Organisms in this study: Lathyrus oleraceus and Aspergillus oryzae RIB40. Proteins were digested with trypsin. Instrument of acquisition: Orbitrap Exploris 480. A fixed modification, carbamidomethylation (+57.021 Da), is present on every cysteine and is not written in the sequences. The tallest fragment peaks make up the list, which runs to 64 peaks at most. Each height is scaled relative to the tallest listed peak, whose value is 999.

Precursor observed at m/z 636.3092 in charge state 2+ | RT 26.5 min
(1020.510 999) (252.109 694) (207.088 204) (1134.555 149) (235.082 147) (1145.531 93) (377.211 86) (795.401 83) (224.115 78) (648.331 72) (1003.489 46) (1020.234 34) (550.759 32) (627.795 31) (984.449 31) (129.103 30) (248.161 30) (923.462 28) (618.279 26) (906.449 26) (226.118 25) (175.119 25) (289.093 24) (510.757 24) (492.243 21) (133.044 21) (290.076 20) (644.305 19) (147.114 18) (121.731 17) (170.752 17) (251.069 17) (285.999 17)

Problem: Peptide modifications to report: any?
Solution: No.

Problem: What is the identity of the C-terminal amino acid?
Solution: Arginine, written R.

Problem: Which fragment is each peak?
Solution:
m/z 175.119: y1
m/z 377.211: y3
m/z 492.243: y4
m/z 648.331: y6
m/z 795.401: y7
m/z 923.462: y8
m/z 1020.510: y9
m/z 510.757: y9^2
m/z 1134.555: y10
m/z 252.109: b2
m/z 1003.489: y9-NH3
m/z 235.082: b2-NH3
m/z 224.115: a2
m/z 627.795: precursor-NH3^2
m/z 226.118: int. PQ
m/z 644.305: int. PQFGVD

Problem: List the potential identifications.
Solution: HNPQFGVDTTR
ID confidence: firm
Lower-ranked matches: nothing close

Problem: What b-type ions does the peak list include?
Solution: b2.